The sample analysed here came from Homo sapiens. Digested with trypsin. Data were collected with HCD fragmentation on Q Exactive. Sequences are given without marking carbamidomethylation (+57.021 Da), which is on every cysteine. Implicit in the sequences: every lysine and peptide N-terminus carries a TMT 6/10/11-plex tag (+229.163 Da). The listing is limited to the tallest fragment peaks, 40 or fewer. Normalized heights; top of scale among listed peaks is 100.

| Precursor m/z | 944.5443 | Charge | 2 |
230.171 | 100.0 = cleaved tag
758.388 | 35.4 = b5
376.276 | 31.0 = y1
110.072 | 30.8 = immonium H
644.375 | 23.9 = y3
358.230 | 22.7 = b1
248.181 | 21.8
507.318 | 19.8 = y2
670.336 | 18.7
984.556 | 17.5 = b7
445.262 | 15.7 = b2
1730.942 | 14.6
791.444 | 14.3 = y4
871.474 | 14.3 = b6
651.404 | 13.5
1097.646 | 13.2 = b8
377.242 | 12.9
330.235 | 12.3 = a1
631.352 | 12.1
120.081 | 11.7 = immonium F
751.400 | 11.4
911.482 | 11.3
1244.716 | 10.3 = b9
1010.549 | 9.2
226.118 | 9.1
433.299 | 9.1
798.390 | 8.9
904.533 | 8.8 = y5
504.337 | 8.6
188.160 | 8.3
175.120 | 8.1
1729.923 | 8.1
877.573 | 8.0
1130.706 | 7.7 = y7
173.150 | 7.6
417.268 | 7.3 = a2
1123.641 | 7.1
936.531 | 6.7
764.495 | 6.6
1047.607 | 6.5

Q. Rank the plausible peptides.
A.
1. QSPTDILLFHMK: very strong

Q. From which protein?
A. Collagen alpha-2(VI) chain (COL6A2, P12110), residues 60 to 71.

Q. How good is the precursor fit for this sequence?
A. By calculation the m/z is 944.5420, which means an error of +2.5 ppm.

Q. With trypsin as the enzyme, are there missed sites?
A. Count: 0.